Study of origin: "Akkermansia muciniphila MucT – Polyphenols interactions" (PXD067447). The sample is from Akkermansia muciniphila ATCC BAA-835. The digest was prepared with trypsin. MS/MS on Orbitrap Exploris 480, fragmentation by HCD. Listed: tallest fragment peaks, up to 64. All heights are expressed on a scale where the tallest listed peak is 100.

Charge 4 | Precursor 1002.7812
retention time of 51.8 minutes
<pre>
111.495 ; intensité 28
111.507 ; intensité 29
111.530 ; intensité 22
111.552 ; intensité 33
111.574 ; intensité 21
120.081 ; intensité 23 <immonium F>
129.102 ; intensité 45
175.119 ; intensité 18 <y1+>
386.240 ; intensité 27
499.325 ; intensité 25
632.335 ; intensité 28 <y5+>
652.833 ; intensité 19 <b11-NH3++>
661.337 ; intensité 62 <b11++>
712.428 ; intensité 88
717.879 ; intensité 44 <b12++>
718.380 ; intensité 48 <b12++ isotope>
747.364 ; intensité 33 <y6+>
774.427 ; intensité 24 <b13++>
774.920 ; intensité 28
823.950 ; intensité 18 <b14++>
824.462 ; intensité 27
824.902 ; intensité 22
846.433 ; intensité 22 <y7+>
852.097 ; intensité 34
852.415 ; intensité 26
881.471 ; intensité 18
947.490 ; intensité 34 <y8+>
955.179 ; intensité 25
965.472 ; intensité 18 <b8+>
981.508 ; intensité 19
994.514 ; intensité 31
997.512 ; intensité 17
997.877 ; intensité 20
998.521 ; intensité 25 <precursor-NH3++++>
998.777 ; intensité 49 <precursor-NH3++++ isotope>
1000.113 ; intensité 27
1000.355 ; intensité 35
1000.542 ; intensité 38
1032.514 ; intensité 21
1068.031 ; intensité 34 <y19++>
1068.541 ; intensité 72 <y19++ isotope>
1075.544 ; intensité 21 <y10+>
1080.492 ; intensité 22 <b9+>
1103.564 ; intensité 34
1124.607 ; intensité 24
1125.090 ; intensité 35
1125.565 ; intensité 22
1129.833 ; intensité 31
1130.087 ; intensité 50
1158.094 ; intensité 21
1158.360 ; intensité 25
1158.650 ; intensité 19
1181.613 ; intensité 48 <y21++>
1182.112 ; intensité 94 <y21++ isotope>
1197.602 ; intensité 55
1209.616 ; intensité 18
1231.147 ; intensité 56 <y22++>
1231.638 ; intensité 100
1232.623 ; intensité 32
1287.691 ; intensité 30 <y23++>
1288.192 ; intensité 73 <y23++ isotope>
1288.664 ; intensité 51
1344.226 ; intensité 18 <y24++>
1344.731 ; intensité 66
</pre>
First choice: GFNNTRFQDKILIVNLSQLERVFEAGATVDENTLR
Assignment confidence: 90%
Formula: C176H283N51O56 | Precursor error: +2.3 ppm | Matched intensity: 42% | Cleavages seen: 13 of 34 | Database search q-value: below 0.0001 | Protein: Large ribosomal subunit protein uL15 (rplO, B2UQM8) | Observed mass: 4007.096 Da | Order not shown by the fragments: G1-Q8, K10-I11, N15-L16, S17-A25, G26-A27, E31-L34